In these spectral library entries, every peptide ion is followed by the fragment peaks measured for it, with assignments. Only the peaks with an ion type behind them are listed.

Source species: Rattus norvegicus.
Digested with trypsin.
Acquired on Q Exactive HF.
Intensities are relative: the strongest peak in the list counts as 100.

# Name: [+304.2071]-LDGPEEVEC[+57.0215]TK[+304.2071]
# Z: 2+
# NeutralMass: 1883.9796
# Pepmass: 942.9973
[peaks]
MZ = 305.214 int = 23 ann = tag ion
MZ = 390.303 int = 15 ann = a(1)
MZ = 418.298 int = 41 ann = b(1)
MZ = 451.320 int = 29 ann = y(1)
MZ = 533.325 int = 99 ann = b(2)
MZ = 552.367 int = 21 ann = y(2)
MZ = 590.347 int = 19 ann = b(3)
MZ = 712.398 int = 38 ann = y(3)
MZ = 788.446 int = 5 ann = a(5)
MZ = 816.441 int = 19 ann = b(5)
MZ = 823.428 int = 5 ann = y(4)-H2O
MZ = 841.440 int = 48 ann = y(4)
MZ = 917.490 int = 7 ann = a(6)
MZ = 940.509 int = 27 ann = y(5)
MZ = 945.484 int = 45 ann = b(6)
MZ = 1016.557 int = 5 ann = a(7)
MZ = 1044.553 int = 35 ann = b(7)
MZ = 1069.552 int = 20 ann = y(6)
MZ = 1173.596 int = 30 ann = b(8)
MZ = 1295.649 int = 21 ann = y(8)
MZ = 1305.632 int = 4 ann = a(9)
MZ = 1333.626 int = 11 ann = b(9)
MZ = 1334.652 int = 8 ann = y(9)-H2O
MZ = 1352.669 int = 100 ann = y(9)
MZ = 1434.677 int = 10 ann = b(10)
MZ = 1467.695 int = 32 ann = y(10)
//
Match probability: 0.99